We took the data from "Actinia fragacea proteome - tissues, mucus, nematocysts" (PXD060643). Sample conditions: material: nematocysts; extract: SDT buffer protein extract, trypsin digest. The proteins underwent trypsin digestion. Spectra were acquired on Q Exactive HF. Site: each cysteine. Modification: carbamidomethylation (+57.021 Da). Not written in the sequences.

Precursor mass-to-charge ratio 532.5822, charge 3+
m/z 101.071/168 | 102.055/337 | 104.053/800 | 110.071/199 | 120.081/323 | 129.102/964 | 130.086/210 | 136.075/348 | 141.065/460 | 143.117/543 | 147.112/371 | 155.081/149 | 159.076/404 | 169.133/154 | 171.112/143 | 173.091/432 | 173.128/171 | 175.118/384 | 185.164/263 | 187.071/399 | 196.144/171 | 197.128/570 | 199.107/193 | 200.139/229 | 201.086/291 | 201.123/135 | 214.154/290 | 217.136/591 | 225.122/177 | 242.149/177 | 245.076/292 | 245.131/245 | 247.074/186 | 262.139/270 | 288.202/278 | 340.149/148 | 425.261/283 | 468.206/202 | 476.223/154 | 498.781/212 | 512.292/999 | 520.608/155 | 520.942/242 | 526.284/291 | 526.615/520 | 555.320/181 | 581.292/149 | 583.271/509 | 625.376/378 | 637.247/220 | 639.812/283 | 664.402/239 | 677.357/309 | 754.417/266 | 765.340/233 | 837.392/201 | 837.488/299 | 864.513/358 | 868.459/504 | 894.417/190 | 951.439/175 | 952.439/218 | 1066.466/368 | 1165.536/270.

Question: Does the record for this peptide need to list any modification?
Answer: No, none.

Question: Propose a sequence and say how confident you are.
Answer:
* ADMIVDSVKDMEDK [99%]

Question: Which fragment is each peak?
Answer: 129.10 -> y1-H2O; 104.05 -> imm M; 583.27 -> y10^2; 159.08 -> a2; 187.07 -> b2; 147.11 -> y1; 1066.47 -> y9; 102.06 -> imm E; 639.81 -> y11^2; 1165.54 -> y10; 262.14 -> y2; 765.34 -> y6; 637.25 -> y5; 130.09 -> y1-NH3; 951.44 -> y8; 476.22 -> y8^2
Likely also present: QLDELKNELSHLR/3 at m/z 532.29, with 175.12 -> y1; 242.15 -> b2; 288.20 -> y2; 425.26 -> y3; 512.29 -> y4; 625.38 -> y5; 754.42 -> y6; 868.46 -> y7